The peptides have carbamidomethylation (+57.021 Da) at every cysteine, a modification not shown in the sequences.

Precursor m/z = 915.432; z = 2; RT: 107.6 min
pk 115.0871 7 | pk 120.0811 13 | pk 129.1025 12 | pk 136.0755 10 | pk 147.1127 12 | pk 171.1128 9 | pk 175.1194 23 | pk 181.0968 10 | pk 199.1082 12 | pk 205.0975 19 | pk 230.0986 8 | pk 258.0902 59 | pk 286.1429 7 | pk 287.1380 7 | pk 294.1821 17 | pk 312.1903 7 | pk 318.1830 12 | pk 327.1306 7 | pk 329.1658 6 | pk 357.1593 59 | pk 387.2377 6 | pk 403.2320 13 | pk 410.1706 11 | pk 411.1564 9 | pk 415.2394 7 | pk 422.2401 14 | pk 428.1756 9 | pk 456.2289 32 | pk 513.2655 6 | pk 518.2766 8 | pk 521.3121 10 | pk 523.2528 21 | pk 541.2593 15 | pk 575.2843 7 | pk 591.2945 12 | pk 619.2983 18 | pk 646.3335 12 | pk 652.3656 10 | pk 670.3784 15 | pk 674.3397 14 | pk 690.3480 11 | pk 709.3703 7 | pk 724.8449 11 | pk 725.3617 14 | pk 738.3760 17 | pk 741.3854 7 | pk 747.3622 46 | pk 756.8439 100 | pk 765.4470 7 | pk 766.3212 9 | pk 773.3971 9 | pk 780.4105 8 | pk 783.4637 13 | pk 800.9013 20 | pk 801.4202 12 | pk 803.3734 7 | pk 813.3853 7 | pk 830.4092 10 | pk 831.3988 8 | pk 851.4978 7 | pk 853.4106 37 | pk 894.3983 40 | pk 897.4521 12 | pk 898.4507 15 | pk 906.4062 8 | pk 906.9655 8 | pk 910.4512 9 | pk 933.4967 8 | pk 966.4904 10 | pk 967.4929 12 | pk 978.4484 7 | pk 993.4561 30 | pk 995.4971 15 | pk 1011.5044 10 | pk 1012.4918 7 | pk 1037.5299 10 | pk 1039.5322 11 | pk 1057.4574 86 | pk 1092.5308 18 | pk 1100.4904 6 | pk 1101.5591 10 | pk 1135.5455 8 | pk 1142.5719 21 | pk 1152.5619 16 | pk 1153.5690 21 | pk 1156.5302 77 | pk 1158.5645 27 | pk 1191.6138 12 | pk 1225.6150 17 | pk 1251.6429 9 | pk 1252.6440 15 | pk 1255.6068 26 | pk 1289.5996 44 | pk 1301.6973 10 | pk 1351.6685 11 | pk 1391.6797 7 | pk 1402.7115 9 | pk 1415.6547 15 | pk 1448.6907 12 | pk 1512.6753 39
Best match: FGLPCVVYM[Oxidation]GATDVER [99%]
Modifications: oxidation on M9
Intensity explained: 44%
Cleavages seen: 12 of 15
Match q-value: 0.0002
Order taken from the database: F1-G2, T12-D13, V14-E15
Ions assigned: 120.0811 [imm(F)], 136.0755 [imm(Y)], 175.1194 [y1], 205.0975 [b2], 287.1380 [y2-NH3], 318.1830 [b3], 357.1593 [PCV internal], 387.2377 [a4], 403.2320 [y3], 415.2394 [b4], 456.2289 [PCVV internal], 619.2983 [y5], 674.3397 [b6], 690.3480 [y6], 724.8449 [y13-CH4SO++], 747.3622 [y7], 756.8439 [y13++], 773.3971 [b7], 813.3853 [y14++], 894.3983 [y8], 1057.4574 [y9], 1092.5308 [y10-CH4SO], 1156.5302 [y10], 1255.6068 [y11], 1415.6547 [y12], 1448.6907 [y13-CH4SO], 1512.6753 [y13]

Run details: Digest: trypsin. These are HCD spectra acquired on Orbitrap Exploris 480.